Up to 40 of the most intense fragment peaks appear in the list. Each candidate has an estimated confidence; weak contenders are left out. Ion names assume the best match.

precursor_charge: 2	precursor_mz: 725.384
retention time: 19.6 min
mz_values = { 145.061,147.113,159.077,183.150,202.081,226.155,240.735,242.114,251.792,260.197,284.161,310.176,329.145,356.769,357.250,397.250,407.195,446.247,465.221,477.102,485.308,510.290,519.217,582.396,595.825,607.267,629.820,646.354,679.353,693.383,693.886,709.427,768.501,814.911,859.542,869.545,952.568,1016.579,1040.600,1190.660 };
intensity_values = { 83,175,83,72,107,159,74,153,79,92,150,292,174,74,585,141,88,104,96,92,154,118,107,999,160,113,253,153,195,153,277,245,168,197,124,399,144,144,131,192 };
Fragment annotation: 147.113 = y1+ | 260.197 = y2+ | 357.250 = y3+ | 582.396 = y5+ | 768.501 = y7+ | 869.545 = y8+ | 1016.579 = y9+ | 1190.660 = y11+ | 595.825 = y11++ | 646.354 = y12++ | 159.077 = b2+ | 242.114 = b3-H2O+ | 329.145 = b4-H2O+ | 693.383 = precursor-CH4SO++ | 226.155 = internal PK | 284.161 = internal SVP
Peptide matches:
* ASTSSM(+15.99)TSVPKPLK, probability 99%
Mods: oxidation on M6; Formula: C61H108N16O22S; Calculated monoisotopic mass: 1448.7545 Da; Bond coverage: 9 of 13; Observed mass: 1448.753 Da

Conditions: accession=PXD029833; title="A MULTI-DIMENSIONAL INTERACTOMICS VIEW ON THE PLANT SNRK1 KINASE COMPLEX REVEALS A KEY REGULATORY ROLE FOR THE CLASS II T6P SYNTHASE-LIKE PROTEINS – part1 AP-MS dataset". The biological material was derived from Arabidopsis thaliana. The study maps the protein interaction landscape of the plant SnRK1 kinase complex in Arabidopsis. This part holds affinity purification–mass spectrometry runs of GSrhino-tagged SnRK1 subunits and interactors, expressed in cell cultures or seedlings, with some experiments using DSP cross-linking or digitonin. The protease used was trypsin.